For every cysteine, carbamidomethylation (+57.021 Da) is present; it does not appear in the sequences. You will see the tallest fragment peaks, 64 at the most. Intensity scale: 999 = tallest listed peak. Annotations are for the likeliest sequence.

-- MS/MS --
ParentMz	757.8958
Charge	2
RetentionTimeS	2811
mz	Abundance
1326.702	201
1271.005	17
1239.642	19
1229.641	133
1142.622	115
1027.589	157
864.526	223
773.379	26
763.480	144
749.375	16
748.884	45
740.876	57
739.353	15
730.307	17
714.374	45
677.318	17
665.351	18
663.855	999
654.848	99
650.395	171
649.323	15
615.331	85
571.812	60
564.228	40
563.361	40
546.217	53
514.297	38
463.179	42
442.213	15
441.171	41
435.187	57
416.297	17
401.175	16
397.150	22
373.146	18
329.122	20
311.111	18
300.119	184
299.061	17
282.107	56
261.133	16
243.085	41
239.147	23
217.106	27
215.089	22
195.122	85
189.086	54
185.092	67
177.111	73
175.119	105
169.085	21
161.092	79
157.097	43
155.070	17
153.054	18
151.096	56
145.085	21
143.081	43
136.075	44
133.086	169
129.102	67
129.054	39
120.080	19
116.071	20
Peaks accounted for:
imm F 120.08
imm Y 136.08
int PS-CO 157.10
a2 161.09
y1 175.12
int PS 185.09
b2 189.09
int PSD-H2O 282.11
int PSD 300.12
y3 416.30
int PSDY 463.18
y8 2+ 514.30
y4 563.36
int PSDYT 564.23
y9 2+ 571.81
y10 2+ 615.33
y5 650.40
y11-H2O 2+ 654.85
y11 2+ 663.86
y12 2+ 714.37
parent-H2O 2+ 748.88
parent-NH3 2+ 749.38
y6 763.48
y7 864.53
y8 1027.59
y9 1142.62
y10 1229.64
y11 1326.70
Match: STPSDYTLSFLKR, probability 0.99
Mods: none
Formula: C68H107N17O22
Calculated monoisotopic mass: 1513.7777 Da
Precursor error: -0.4 ppm
Matched intensity: 73%
Species: Homo sapiens
Observed mass: 1513.777 Da

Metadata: The sample under study is from Homo sapiens. Fragmentation: HCD.